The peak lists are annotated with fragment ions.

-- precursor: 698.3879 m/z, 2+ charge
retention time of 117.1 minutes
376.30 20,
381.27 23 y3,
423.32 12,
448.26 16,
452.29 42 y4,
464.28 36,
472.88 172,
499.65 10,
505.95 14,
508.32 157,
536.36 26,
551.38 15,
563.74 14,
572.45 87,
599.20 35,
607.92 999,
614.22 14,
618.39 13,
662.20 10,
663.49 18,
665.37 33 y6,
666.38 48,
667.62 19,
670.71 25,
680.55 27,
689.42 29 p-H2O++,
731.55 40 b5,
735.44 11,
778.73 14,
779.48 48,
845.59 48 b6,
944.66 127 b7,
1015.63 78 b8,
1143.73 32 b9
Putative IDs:
* [TMT6plex]-VSTTLNVAQAY | 99%
Chemical formula: C59[13C]4H103N14[15N]O20; Calculated monoisotopic mass: 1394.7608 Da; Precursor mass error: +0.3 ppm; Source protein: Unconventional myosin-Ib (MYO1B, O43795); Protein positions: 336-346; Species: Homo sapiens; Cleavage: one end was not made by the enzyme; Residues the ladder does not order: V1-L5, A10-Y11

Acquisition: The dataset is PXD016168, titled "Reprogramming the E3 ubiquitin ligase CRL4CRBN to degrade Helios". Organism of origin: Homo sapiens. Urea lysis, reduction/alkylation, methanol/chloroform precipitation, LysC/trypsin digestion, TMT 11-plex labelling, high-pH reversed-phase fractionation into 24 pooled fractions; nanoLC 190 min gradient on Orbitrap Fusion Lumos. Conditions of this sample: run type: fraction series; strain: Jurkat; material: cells; health: T-cell acute lymphoblastic leukemia cell line; time: 4 hours; tmt channels: vehicle (DMSO) x3, ALV1 1 µM, ALV2 1 µM; fraction: 15. Cleaved with trypsin. Instrument: Orbitrap Fusion Lumos (fragmentation by CID). Fragment tolerance: 0.5 m/z.